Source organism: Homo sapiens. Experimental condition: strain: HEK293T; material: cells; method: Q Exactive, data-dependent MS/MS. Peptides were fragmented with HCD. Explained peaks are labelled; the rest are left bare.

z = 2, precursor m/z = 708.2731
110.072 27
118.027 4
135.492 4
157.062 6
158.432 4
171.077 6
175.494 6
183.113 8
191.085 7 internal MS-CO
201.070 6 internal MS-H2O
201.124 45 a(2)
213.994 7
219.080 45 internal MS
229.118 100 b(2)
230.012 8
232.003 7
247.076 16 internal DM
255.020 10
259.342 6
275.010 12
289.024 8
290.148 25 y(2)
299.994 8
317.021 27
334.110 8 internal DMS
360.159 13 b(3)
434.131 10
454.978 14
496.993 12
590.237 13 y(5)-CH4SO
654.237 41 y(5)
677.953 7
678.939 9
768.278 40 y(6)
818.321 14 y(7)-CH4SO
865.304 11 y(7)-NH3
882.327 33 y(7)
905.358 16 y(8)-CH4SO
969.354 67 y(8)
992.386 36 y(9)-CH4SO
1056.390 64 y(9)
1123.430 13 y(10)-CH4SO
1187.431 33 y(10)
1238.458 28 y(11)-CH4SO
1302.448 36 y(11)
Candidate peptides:
* IDMSSNNGC[+57.0215]M[+15.9949]RD (very strong)
Modified residues: carbamidomethylation on C9 and oxidation on M10; Formula: C51H86N18O23S3; Error: +2.9 ppm; Intensity explained: 77%; Backbone bonds with an ion: 8 of 11; Species: Homo sapiens; Order taken from the database: G8-M10, R11-D12